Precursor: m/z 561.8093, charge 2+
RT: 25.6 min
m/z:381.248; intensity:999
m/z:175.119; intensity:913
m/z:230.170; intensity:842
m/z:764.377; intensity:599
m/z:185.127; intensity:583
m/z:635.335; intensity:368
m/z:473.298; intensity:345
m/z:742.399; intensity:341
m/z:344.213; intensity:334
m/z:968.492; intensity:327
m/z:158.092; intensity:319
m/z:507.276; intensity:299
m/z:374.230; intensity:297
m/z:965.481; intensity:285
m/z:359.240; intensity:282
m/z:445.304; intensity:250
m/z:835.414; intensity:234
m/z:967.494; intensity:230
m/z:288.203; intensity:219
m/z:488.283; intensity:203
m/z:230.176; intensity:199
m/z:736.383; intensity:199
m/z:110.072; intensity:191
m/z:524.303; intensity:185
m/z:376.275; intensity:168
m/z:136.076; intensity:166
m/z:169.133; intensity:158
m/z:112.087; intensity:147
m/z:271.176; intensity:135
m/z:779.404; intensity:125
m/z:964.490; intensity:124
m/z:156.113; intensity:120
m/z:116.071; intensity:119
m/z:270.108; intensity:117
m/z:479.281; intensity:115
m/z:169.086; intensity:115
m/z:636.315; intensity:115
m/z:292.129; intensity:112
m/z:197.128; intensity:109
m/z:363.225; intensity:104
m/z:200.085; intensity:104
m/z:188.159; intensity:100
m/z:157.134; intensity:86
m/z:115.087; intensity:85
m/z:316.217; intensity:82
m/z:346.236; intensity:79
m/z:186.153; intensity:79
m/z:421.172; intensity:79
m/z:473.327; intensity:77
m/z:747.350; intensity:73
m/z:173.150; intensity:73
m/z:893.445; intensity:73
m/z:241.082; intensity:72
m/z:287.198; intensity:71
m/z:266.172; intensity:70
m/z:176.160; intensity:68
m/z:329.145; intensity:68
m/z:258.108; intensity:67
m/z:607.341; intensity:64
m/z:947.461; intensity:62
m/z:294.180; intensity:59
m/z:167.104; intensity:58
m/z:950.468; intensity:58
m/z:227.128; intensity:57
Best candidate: [+229.1629]-NYQEALR (secure, 99%)
PTMs: a TMT 6/10/11-plex tag on the N-terminus | Calculated mass: 1121.6032 Da | Mass error: +0.7 ppm | Bond coverage: 6 of 6 | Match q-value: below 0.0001 | Protein: Vacuolar protein sorting-associated protein 11 homolog (VPS11, Q9H270) | Protein's organism: Homo sapiens | Observed mass: 1121.604 Da | Residues whose order the peaks leave open: none
Matched peaks:
y1	175.119
y2	288.203
y3	359.240
y4	488.283
y6	779.404
b1	344.213
b2	507.276
b3	635.335
b4	764.377
b5	835.414
y1-NH3	158.092
y2-NH3	271.176
b4-NH3	747.350
a1	316.217
a2	479.281
a3	607.341
a4	736.383
int. QEA	329.145
int. YQE	421.172
imm(R-NH3)	112.087
imm(Y)	136.076
cleaved tag	230.170

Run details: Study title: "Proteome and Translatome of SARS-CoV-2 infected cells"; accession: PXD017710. The origin of the sample is Homo sapiens. Enzyme used for proteolysis: trypsin. Recorded with HCD fragmentation (instrument: Q Exactive HF).